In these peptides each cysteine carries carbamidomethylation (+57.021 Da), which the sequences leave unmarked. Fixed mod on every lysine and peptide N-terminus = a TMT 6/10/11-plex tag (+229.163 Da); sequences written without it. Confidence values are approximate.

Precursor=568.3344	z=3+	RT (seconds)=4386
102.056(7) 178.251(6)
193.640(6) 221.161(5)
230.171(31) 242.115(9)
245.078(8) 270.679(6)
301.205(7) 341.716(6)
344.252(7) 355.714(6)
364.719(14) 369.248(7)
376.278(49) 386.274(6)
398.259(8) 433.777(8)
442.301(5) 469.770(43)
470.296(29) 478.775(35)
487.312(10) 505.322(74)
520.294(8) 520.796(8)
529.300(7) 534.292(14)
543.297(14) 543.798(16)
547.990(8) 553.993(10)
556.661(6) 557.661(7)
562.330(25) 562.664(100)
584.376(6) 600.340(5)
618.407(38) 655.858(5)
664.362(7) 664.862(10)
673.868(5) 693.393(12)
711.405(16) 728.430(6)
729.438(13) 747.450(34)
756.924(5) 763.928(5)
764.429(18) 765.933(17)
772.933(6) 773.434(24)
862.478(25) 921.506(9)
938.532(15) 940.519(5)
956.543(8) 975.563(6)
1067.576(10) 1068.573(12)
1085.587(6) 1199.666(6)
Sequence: RTP(+15.99)QLDELEK - 70% / another sequence or form - 30%
Measured neutral mass: 1701.981 Da
Annotated peaks:
mz,ion
505.322,y_2
376.278,y_1
469.770,b_6-H2O^2+
618.407,y_3
478.775,b_6^2+
747.450,y_4
230.171,tag ion
470.296,b_2-NH3
862.478,y_5
562.330,p-H2O^3+
543.798,y_7-NH3^2+
711.405,b_4-NH3
938.532,b_6-H2O
543.297,b_7^2+
534.292,b_7-H2O^2+
364.719,b_4^2+
729.438,y_4-H2O
1068.573,b_7-H2O 13C
664.862,b_9^2+ 13C
487.312,y_2-H2O
1067.576,b_7-H2O
242.115,int. P(+15.99)Q
956.543,b_6
245.078,int. DE
664.362,b_9^2+
102.056,immonium E
975.563,y_6
1085.587,b_7
193.640,b_1^2+
355.714,b_4-H2O^2+
386.274,b_1
728.430,b_4

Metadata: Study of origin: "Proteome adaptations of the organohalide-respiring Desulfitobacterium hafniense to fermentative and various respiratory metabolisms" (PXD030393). Organism: Desulfitobacterium hafniense DCB-2. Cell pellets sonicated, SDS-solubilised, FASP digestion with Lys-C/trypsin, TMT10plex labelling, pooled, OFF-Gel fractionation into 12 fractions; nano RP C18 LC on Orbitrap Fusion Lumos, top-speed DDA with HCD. Experimental condition: strain: DCB-2; material: cells; extract: OFF-Gel peptide fraction; fraction: 03. Proteins were cut into peptides with trypsin. Instrument and fragmentation method: Orbitrap Fusion Lumos, HCD.